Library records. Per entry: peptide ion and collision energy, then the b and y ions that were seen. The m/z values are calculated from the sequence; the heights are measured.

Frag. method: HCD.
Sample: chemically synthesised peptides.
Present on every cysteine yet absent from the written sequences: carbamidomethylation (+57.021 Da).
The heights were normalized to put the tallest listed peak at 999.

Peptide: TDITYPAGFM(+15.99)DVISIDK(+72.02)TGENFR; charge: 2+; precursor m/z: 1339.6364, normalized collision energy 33
175.1190 [286] y1
217.0819 [390] b2
330.1660 [313] b3
431.2137 [442] b4
436.2303 [243] y3
622.2944 [229] y5
723.3420 [297] y6
923.4581 [657] y7
1038.4851 [584] y8
1043.0015 [113] y18++
1151.5691 [354] y9
1238.6012 [999] y10
1351.6852 [542] y11
1450.7537 [200] y12
1565.7805 [134] y13

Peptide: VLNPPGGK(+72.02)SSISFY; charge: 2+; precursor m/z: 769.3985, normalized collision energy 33
182.0812 [703] y1
213.1598 [999] b2
327.2027 [759] b3
329.1496 [925] y2
418.2372 [132] b8++
424.2554 [157] b4
835.4672 [314] b8
922.4993 [176] b9
960.4673 [98] y8
1009.5313 [251] b10
1122.6154 [283] b11
1209.6473 [209] b12
1211.5942 [912] y11

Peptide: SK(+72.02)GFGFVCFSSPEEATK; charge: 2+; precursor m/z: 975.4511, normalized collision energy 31
147.1128 [160] y1
248.1605 [191] y2
288.1554 [993] b2
319.1976 [215] y3
345.1768 [999] b3
448.2402 [213] y4
492.2453 [127] b4
549.2667 [92] b5
551.7549 [11] b9++
577.2828 [80] y5
627.7872 [8] y11++
638.7870 [2] b11++
674.3356 [843] y6
696.3351 [102] b6
729.8321 [11] y13++
761.3676 [320] y7
795.4036 [75] b7
831.8771 [3] y15++
848.3996 [414] y8
955.4342 [3] b8
995.4680 [313] y9
1276.5667 [2] b11
1373.6195 [8] b12
1458.6570 [132] y13
1662.7468 [52] y15
1702.7417 [4] b15

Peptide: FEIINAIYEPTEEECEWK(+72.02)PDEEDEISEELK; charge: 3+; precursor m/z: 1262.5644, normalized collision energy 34
147.1128 [96] y1
260.1969 [118] y2
277.1183 [999] b2
390.2024 [386] b3
518.2820 [69] y4
605.3141 [242] y5
688.3665 [252] b6
847.4407 [125] y7
962.4677 [76] y8
1091.5103 [64] y9
1432.6326 [325] y12

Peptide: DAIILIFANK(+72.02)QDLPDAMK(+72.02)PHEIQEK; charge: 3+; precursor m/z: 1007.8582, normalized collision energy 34
147.1128 [106] y1
187.0713 [171] b2
276.1554 [44] y2
300.1554 [999] b3
404.2140 [69] y3
413.2395 [669] b4
440.7298 [39] y7++
517.2980 [107] y4
526.3235 [412] b5
606.3081 [24] y9++
639.4076 [59] b6
646.3406 [99] y5
747.8665 [125] y12++
783.3995 [123] y6
804.4085 [37] y13++
880.4523 [896] y7
1080.5684 [174] y8
1118.5493 [37] y18++
1192.0835 [59] y19++
1211.6089 [63] y9
1282.6460 [147] y10
1397.6730 [58] y11
1494.7257 [579] y12
1607.8098 [92] y13
1722.8367 [118] y14

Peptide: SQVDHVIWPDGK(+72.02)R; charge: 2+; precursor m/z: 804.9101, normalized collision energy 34
175.1190 [280] y1
216.0979 [599] b2
315.1663 [58] b3
430.1932 [62] b4
432.2565 [847] y3
547.2834 [28] y4
567.2521 [546] b5
590.3171 [89] y9++
644.3362 [681] y5
647.8306 [33] y10++
666.3206 [532] b6
779.4046 [262] b7
830.4155 [775] y6
943.4996 [999] y7
965.4839 [72] b8
1042.5680 [459] y8
1177.5636 [48] b10
1179.6270 [222] y9
1294.6538 [199] y10
1393.7223 [56] y11

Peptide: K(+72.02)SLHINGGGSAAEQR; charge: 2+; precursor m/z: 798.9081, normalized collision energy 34
175.1190 [135] y1
288.1554 [95] b2
303.1775 [242] y2
401.2395 [145] b3
432.2201 [35] y3
503.2572 [36] y4
538.2984 [410] b4
574.2944 [36] y5
598.7920 [277] y12++
651.3824 [155] b5
655.3340 [66] y13++
661.3264 [39] y6
698.8500 [53] y14++
718.3478 [51] y7
765.4254 [57] b6
775.3693 [82] y8
832.3907 [282] y9
946.4337 [999] y10
1059.5178 [651] y11
1196.5767 [154] y12
1294.6385 [53] b13
1309.6608 [63] y13

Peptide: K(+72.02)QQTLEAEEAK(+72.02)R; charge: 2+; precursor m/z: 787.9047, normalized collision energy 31
175.1190 [416] y1
329.1819 [999] b2
375.2350 [132] y2
388.2009 [20] y6++
436.2296 [12] b7++
446.2722 [191] y3
457.2405 [338] b3
558.2882 [174] b4
575.3148 [215] y4
671.3723 [36] b5
687.8466 [7] y11++
704.3574 [280] y5
775.3945 [547] y6
800.4149 [26] b6
871.4520 [15] b7
904.4371 [550] y7
1017.5211 [536] y8
1118.5688 [642] y9
1129.5371 [3] b9
1246.6273 [757] y10
1374.6859 [94] y11

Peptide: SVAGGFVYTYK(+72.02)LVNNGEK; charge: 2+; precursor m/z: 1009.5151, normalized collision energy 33
147.1128 [202] y1
187.1077 [363] b2
258.1448 [155] b3
333.1768 [125] y3
447.2198 [325] y4
519.2562 [121] b6
561.2627 [722] y5
623.3112 [90] b11++
660.3311 [683] y6
773.4152 [576] y7
973.5313 [534] y8
1136.5946 [457] y9
1237.6423 [713] y10
1400.7056 [999] y11
1499.7740 [430] y12

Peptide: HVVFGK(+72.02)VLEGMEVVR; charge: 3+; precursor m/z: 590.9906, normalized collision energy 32
175.1190 [856] y1
237.1346 [225] b2
274.1874 [239] y2
317.1731 [85] y5++
370.7081 [317] b6++
420.2423 [60] b7++
476.7844 [44] b8++
483.2714 [112] b4
616.3394 [35] y10++
633.3389 [24] y5
635.3367 [8] b11++
690.3604 [999] y6
740.4090 [409] b6
819.4029 [806] y7
839.4774 [343] b7
932.4870 [659] y8
952.5615 [95] b8